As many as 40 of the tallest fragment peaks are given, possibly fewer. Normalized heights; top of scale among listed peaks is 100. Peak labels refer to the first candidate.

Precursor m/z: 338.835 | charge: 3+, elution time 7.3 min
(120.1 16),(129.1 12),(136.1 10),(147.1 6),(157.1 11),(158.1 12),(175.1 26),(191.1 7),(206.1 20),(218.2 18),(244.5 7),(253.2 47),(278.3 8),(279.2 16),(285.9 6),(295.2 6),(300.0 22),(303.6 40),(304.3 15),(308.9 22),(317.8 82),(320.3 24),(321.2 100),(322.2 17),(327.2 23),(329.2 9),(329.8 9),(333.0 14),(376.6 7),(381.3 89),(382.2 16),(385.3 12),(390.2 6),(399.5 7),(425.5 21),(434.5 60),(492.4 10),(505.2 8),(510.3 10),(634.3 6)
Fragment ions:
y1 +K	147.1
y2 +A	218.2
y3 +Y	381.3
y3 2+	191.1
y4 +E	510.3
y7 2+ +KND	434.5
b3 +FKN	390.2
b4 +D	505.2
b4 2+	253.2
b5 +E	634.3
b5 2+	317.8
b6 2+ +Y	399.5
y1-H2O	129.1
b5-H2O 2+	308.9
parent-H2O 3+	333.0
imm(F)	120.1
imm(Y)	136.1
y3 M+1	382.2
Peptide call: FKNDEYAK (near certain, 98%)
Theoretical neutral mass: 1013.4818 Da | Backbone bonds with an ion: 6 of 7 | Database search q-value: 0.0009 | Source protein: NAD(P) transhydrogenase, mitochondrial (CGI_10012611, K1QU53) | Precursor neutral mass: 1013.483 Da

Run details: The specimen is from Magallana gigas. Experimental condition: material: gill mitochondria. The proteins were cleaved with trypsin. The data were collected using CID fragmentation. Expect fragment mass errors of up to 0.5 m/z.